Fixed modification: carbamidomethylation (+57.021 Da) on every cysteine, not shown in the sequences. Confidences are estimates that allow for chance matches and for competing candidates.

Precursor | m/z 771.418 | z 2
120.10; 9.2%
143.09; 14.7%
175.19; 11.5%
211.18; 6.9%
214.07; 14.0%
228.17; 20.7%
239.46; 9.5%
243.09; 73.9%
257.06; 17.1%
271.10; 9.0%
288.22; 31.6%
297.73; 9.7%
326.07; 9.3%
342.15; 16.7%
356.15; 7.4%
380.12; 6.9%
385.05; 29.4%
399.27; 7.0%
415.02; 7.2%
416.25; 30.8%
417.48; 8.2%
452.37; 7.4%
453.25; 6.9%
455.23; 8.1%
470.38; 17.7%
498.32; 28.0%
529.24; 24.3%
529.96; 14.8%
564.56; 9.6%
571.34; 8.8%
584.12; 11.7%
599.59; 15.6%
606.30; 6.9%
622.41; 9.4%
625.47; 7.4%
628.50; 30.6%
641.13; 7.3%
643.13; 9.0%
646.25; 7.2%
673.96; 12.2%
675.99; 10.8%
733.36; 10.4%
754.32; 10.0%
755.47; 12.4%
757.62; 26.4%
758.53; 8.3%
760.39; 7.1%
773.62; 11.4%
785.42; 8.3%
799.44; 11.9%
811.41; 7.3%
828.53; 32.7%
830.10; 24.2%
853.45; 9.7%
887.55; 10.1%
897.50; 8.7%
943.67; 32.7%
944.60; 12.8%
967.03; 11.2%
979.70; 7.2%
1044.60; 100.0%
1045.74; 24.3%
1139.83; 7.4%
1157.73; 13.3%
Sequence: [Carbamyl]-VNQLTDAEVLQIR [0.90]
Modifications: carbamylation on the N-terminus
Calculated monoisotopic mass: 1540.8209 Da
Share of listed intensity explained: 50%
Backbone bonds with an ion: 12 of 12
Protein: Small ribosomal subunit protein uS13 (rpsM, A9W4R8)
Interpreted peaks:
120.10; 9.2% <n/a>
143.09; 14.7% <b1+>
175.19; 11.5% <y1+>
211.18; 6.9% <n/a>
214.07; 14.0% <n/a>
228.17; 20.7% <n/a>
239.46; 9.5% <n/a>
243.09; 73.9% <n/a>
257.06; 17.1% <b2+>
271.10; 9.0% <n/a>
288.22; 31.6% <y2+>
297.73; 9.7% <n/a>
326.07; 9.3% <n/a>
342.15; 16.7% <n/a>
356.15; 7.4% <n/a>
380.12; 6.9% <n/a>
385.05; 29.4% <n/a>
399.27; 7.0% <y3-NH3+>
415.02; 7.2% <y7++>
416.25; 30.8% <y3+>
417.48; 8.2% <n/a>
452.37; 7.4% <n/a>
453.25; 6.9% <n/a>
455.23; 8.1% <n/a>
470.38; 17.7% <a4+>
498.32; 28.0% <b4+>
529.24; 24.3% <y4+>
529.96; 14.8% <n/a>
564.56; 9.6% <n/a>
571.34; 8.8% <a5+>
584.12; 11.7% <n/a>
599.59; 15.6% <n/a>
606.30; 6.9% <n/a>
622.41; 9.4% <n/a>
625.47; 7.4% <n/a>
628.50; 30.6% <y5+>
641.13; 7.3% <n/a>
643.13; 9.0% <n/a>
646.25; 7.2% <n/a>
673.96; 12.2% <n/a>
675.99; 10.8% <n/a>
733.36; 10.4% <n/a>
754.32; 10.0% <n/a>
755.47; 12.4% <n/a>
757.62; 26.4% <y6+>
758.53; 8.3% <y6+ iso1>
760.39; 7.1% <n/a>
773.62; 11.4% <n/a>
785.42; 8.3% <b7+>
799.44; 11.9% <n/a>
811.41; 7.3% <y7-NH3+>
828.53; 32.7% <y7+>
830.10; 24.2% <n/a>
853.45; 9.7% <n/a>
887.55; 10.1% <n/a>
897.50; 8.7% <b8-NH3+>
943.67; 32.7% <y8+>
944.60; 12.8% <y8+ iso1>
967.03; 11.2% <n/a>
979.70; 7.2% <n/a>
1044.60; 100.0% <y9+>
1045.74; 24.3% <y9+ iso1>
1139.83; 7.4% <n/a>
1157.73; 13.3% <y10+>

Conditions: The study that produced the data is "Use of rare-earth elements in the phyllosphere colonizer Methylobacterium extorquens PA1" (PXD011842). Derived from Methylorubrum extorquens PA1. Experimental condition: strain: PA1; material: bacterial cells. Digest: trypsin. The instrument was Orbitrap Fusion, and the fragmentation method was HCD. Fragment masses are of low resolution, good to about 0.5 m/z.